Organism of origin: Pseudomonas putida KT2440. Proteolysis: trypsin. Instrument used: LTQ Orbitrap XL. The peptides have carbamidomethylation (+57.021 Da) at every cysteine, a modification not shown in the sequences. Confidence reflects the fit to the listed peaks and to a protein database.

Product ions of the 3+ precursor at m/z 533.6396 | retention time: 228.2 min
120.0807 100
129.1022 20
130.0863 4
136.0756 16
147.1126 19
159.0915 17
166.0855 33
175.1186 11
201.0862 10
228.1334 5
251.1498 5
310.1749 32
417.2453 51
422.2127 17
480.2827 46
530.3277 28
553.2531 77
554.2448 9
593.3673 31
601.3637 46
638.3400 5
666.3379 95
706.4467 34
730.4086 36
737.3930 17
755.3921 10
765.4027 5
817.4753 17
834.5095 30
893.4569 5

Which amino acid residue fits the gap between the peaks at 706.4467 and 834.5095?
That is a gap of 128.0628, so it matches glutamine (Q) (residue mass 128.0586).

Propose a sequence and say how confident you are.
HLNGMLVQLLGLYK
Match probability: 99%
Competing matches: none

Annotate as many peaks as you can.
{"666.3379": "b(6)", "553.2531": "b(5)", "480.2827": "y(4)", "706.4467": "y(6)", "310.1749": "y(2)", "593.3673": "y(5)", "834.5095": "y(7)", "129.1022": "y(1)-H2O", "147.1126": "y(1)", "817.4753": "y(7)-NH3", "422.2127": "b(4)", "136.0756": "immonium Y", "228.1334": "LN internal", "251.1498": "b(2)", "765.4027": "b(7)", "638.3400": "a(6)", "893.4569": "b(8)", "130.0863": "y(1)-NH3"}